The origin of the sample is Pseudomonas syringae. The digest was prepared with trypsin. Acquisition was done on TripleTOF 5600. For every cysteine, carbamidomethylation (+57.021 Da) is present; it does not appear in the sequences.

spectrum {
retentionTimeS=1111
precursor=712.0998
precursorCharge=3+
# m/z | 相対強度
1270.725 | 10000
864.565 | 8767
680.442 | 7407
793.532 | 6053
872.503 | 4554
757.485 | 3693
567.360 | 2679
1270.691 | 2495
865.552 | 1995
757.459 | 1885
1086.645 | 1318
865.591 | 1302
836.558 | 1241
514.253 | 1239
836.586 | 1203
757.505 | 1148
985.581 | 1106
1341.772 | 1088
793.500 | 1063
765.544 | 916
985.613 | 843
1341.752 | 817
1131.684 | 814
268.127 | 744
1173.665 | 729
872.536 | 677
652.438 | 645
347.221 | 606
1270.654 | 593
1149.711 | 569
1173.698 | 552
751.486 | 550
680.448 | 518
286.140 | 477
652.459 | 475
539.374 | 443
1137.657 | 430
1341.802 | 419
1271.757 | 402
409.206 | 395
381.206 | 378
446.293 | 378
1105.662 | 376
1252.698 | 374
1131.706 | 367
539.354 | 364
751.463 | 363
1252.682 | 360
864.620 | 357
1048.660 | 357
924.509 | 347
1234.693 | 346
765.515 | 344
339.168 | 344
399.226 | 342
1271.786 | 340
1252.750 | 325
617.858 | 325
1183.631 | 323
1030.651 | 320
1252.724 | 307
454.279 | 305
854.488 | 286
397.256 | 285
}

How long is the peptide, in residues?
Residue count: 20.

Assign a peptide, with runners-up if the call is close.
{"SRPLIIIAPSTIDPTLVSLK": "confident"}

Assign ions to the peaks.
- int. PST, 286.140
- int. PSTI, 399.226
- y4, 446.293
- b4, 454.279
- int. PSTID, 514.253
- b5, 567.360
- b6, 680.448
- y7, 757.485
- b7, 793.532
- y8-H2O, 854.488
- b8, 864.565
- y8, 872.503
- y9, 985.581
- b10-H2O, 1030.651
- b10, 1048.660
- y10, 1086.645
- b11-H2O, 1131.684
- b11, 1149.711
- y11, 1173.665
- y12-H2O, 1252.724
- y12, 1270.725
- y13, 1341.772

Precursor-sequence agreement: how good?
Computed m/z 712.0997, giving +0.1 ppm error.